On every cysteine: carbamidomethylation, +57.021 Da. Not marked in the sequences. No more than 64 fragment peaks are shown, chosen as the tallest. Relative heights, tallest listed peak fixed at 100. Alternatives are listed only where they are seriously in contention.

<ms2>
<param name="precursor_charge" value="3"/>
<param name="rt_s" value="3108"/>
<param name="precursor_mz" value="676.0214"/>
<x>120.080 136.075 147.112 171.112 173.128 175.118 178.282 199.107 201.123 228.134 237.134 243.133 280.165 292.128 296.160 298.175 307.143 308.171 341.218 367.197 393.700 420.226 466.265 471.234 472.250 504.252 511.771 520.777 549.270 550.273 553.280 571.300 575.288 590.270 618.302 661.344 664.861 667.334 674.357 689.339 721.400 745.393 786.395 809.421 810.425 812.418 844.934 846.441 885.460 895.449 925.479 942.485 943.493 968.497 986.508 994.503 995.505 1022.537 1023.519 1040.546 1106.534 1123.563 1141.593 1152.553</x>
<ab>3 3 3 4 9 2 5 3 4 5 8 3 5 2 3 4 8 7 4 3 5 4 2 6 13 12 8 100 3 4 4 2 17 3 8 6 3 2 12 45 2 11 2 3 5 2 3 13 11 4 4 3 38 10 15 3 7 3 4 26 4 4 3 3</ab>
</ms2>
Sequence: VHAYFAPVTPPTAVAGSGQR
Posterior probability: 0.99
Lower-ranked matches: -
Formula: C92H140N26O26
Monoisotopic mass: 2025.0432 Da
Explained intensity: 83%
Cleavages seen: 15 of 19
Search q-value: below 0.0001
Protein: F-box/LRR-repeat protein 2 (FBXL2, Q9UKC9)
Residues: 396-415
Order not shown by the fragments: V1-H2, G16-Q19
Peak identities:
mz,ion
175.118,y(1)
504.252,y(5)
575.288,y(6)
674.357,y(7)
745.393,y(8)
846.441,y(9)
943.493,y(10)
472.250,y(10)²⁺
1040.546,y(11)
520.777,y(11)²⁺
1141.593,y(12)
571.300,y(12)²⁺
237.134,b(2)
308.171,b(3)
471.234,b(4)
618.302,b(5)
689.339,b(6)
786.395,b(7)
393.700,b(7)²⁺
885.460,b(8)
986.508,b(9)
925.479,y(10)-H2O
1022.537,y(11)-H2O
1023.519,y(11)-NH3
511.771,y(11)-H2O²⁺
968.497,b(9)-H2O
661.344,a(6)
171.112,internal-AV
173.128,internal-VT-CO
199.107,internal-TP
201.123,internal-VT
228.134,internal-VAG
280.165,internal-PVT-H2O
296.160,internal-TPP
298.175,internal-PVT
367.197,internal-PPTA
466.265,internal-PPTAV
120.080,Imm-F
136.075,Imm-Y

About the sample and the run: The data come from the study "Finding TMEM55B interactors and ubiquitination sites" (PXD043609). Sample species: Homo sapiens. Sample details: strain: U2OS; material: cells; genotype: overexpression of TMEM55B-GFP; extract: GFP immunoprecipitation, gel bands. Digestion of the proteins employed trypsin. Mass spectrometer Orbitrap Fusion Lumos, fragmentation HCD.